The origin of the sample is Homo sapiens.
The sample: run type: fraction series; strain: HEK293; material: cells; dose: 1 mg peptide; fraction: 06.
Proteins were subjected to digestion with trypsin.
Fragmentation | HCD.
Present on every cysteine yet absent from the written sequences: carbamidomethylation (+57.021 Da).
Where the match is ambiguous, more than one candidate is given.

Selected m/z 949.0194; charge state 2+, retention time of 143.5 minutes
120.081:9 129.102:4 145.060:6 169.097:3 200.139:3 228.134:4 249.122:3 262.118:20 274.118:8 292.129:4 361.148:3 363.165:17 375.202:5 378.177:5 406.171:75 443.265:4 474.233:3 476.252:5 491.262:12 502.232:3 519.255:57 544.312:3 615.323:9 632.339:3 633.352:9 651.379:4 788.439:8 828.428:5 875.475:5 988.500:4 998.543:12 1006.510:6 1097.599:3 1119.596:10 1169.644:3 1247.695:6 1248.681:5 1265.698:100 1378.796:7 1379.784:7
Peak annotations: 615.323 (y5); 828.428 (y7); 998.543 (y9); 1097.599 (y10); 1265.698 (y12); 633.352 (y12²⁺); 1378.796 (y13); 145.060 (b1); 292.129 (b2); 406.171 (b3); 519.255 (b4); 632.339 (b5); 129.102 (y1-H2O); 491.262 (y9-NH3²⁺); 1247.695 (y12-H2O); 1248.681 (y12-NH3); 274.118 (b2-H2O); 502.232 (b4-NH3); 378.177 (a3); 169.097 (internal PA); 200.139 (internal NL-CO); 228.134 (internal NL); 262.118 (internal FN); 375.202 (internal FNL); 120.081 (immonium F)
Peptide call: [Carbamyl]-TFNLIPAVGLNVHSMLK
Probability correct: 99%
Formula: C86H141N23O23S; Calculated monoisotopic mass: 1896.0291 Da; Precursor mass error: -2.6 ppm; Intensity explained: 81%; Protein: Large ribosomal subunit protein uL4m (MRPL4, Q9BYD3); Organism: Homo sapiens; Order not fixed by the main ion series: P6-A7, G9-L10, N11-V12, H13-K17